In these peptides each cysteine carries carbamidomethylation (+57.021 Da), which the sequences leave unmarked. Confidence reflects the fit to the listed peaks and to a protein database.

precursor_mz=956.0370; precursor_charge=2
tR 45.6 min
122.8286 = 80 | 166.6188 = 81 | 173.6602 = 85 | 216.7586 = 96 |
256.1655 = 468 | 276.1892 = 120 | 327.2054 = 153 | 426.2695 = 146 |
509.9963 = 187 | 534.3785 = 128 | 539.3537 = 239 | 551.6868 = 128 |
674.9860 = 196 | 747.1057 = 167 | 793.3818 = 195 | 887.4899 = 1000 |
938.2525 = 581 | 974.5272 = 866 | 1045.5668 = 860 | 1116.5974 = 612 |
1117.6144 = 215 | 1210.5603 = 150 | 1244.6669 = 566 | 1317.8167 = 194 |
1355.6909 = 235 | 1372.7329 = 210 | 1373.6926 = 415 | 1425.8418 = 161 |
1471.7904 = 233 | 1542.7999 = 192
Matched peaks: 887.49: y9; 974.53: y10; 1045.57: y11; 1116.60: y12; 1244.67: y13; 1372.73: y14; 1471.79: y15; 1542.80: y16; 256.17: b3; 539.35: b6; 1355.69: y14-NH3
Sequences that fit:
* ALALAVQQAASPVGSALSTR | 0.90
Mods: none
Calculated monoisotopic mass: 1910.0585 Da
Precursor mass error: +0.5 ppm
Cleavages seen: 9 of 19
Protein: Monocarboxylate transporter 11 (SLC16A11, Q8NCK7)
Species: Homo sapiens
Neutral mass: 1910.059 Da
Stretches of unproven order: A1-A3, P12-R20

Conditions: Organism of origin: Homo sapiens. Fragmentation mode: HCD.